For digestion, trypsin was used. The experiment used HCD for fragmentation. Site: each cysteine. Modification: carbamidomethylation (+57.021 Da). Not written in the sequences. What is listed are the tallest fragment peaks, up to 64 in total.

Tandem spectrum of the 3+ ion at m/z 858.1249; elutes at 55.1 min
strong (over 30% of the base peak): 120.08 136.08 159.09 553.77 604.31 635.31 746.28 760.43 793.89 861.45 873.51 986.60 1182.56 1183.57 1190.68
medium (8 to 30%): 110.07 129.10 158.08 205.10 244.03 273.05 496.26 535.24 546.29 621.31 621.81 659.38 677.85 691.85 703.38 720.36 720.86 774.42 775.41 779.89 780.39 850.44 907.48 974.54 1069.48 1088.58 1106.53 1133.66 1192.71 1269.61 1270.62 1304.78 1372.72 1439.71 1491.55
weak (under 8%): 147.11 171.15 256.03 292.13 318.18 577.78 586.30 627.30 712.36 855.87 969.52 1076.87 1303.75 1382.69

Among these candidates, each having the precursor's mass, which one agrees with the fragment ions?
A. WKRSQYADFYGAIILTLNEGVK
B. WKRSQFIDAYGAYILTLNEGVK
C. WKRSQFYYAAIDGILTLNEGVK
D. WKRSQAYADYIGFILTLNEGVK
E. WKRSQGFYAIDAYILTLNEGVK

It's D: WKRSQAYADYIGFILTLNEGVK.

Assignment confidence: confident, 99%
Ion assignments: 873.51 -> y8, 1190.68 -> y11, 760.43 -> y7, 635.31 -> b10^2, 553.77 -> b9^2, 120.08 -> imm. F, 793.89 -> b13^2, 986.60 -> y9, 136.08 -> imm. Y, 159.09 -> imm. W, 659.38 -> y6, 850.44 -> b14^2, 720.86 -> b12^2 iso1, 691.85 -> b11^2, 720.36 -> b12^2, 1106.53 -> b9, 1133.66 -> y10, 546.29 -> y5, 1270.62 -> b10 iso1, 1269.61 -> b10, 205.10 -> int GF, 1439.71 -> b12, 129.10 -> y1-18, 496.26 -> b8^2, 318.18 -> int IGF, 1382.69 -> b11, 147.11 -> y1